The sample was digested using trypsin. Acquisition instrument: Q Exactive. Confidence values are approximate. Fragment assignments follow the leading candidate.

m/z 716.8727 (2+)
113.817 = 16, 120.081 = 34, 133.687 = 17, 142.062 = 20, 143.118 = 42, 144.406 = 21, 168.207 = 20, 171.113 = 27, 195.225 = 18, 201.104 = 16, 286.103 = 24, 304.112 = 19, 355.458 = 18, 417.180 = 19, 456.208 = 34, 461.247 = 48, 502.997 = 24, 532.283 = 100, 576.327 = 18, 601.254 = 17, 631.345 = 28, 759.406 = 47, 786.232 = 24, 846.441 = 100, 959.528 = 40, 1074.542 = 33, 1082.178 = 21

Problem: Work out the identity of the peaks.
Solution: y5 (461.25) | y6 +A (532.28) | y7 +V (631.35) | y8 +Q (759.41) | y9 +S (846.44) | y10 +L (959.53) | y11 +D (1074.54) | b2 +GL (171.11) | b5-H2O (456.21) | a2 (143.12) | TSD-H2O internal (286.10) | TSD internal (304.11)

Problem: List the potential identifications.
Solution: GLTSDLSQVAGSAAR, 99%

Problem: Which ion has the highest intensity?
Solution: Ion y6 is the peak at m/z 532.283: the last 6 residues (AGSAAR), charge 1+.

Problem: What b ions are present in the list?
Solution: b2.

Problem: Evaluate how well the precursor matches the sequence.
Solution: The m/z calculates to 716.8732, so the error is -0.6 ppm.

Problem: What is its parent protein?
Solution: Eukaryotic translation initiation factor 3 subunit F (EIF3F, A0A671UPF0), residues 188 to 202.